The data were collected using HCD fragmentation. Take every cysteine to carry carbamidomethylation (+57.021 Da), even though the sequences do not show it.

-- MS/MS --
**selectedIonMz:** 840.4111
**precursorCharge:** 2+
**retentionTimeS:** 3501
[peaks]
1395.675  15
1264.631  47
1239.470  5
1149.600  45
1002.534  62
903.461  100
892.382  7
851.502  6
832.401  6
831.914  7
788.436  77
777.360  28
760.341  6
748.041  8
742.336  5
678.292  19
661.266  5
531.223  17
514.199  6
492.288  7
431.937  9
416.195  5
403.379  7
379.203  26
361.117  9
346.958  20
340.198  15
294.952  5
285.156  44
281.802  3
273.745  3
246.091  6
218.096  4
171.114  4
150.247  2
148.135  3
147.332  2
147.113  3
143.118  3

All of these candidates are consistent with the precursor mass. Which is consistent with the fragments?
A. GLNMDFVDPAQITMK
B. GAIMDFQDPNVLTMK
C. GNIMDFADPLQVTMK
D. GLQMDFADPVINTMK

A.

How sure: 0.99
Marked peaks: 143.12 a2, 147.11 y1, 171.11 b2, 218.10 internal-NM-CO, 246.09 internal-NM, 285.16 b3, 361.12 internal-NMD, 379.20 y3, 416.20 b4, 492.29 y4, 514.20 b5-NH3, 531.22 b5, 661.27 b6-NH3, 678.29 b6, 760.34 b7-NH3, 777.36 b7, 788.44 y7, 892.38 b8, 903.46 y8, 1002.53 y9, 1149.60 y10, 1264.63 y11, 1395.68 y12